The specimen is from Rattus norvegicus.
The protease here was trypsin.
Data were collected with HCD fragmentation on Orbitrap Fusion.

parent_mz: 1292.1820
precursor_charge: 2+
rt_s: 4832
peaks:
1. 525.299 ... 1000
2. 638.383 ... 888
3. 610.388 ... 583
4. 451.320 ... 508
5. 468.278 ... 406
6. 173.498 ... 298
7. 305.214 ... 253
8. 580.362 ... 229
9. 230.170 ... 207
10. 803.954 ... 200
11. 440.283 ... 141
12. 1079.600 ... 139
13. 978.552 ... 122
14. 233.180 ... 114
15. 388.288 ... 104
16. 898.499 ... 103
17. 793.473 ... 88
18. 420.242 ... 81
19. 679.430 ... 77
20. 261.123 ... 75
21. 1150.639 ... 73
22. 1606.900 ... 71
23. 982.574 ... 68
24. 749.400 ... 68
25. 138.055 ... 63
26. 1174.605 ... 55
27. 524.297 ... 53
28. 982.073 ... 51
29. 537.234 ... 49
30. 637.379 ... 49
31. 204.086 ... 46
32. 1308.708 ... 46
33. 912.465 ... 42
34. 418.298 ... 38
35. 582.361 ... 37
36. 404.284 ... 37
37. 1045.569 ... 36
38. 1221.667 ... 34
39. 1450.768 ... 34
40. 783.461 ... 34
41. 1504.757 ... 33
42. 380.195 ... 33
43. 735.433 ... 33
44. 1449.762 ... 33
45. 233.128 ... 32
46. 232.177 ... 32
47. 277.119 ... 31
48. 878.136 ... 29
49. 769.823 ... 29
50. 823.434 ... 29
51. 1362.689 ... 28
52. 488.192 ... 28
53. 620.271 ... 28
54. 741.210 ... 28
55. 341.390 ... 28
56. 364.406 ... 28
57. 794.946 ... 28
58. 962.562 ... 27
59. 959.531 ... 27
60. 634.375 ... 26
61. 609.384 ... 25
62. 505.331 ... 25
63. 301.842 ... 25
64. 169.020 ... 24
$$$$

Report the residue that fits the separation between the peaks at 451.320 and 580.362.
Spacing 129.042 -> glutamate (E), residue mass 129.043.

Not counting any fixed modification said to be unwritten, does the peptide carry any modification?
Yes, it has a TMTpro tag on the N-terminus and a TMTpro tag on K18.

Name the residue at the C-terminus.
Lysine, symbol K.

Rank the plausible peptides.
(tmtpro)-YGIPYFETSAATGQNVEK(tmtpro)
Probability: 0.99

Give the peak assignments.
ion	m/z
y1+	451.32
y2+	580.36
y3+	679.43
y4+	793.47
y6+	978.55
y7+	1079.60
y8+	1150.64
y9+	1221.67
y10+	1308.71
b1+	468.28
b2+	525.30
b3+	638.38
b4+	735.43
b5+	898.50
b6+	1045.57
b7+	1174.61
b9+	1362.69
b11+	1504.76
a1+	440.28
a3+	610.39
internal PY-CO	233.13
internal PY	261.12
internal FE	277.12
internal PYFE	537.23
tag ion	305.21

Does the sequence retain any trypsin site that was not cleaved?
Zero missed sites.

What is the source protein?
Ras-related protein Rab-27B (Rab27b, Q99P74), residues 155 to 172.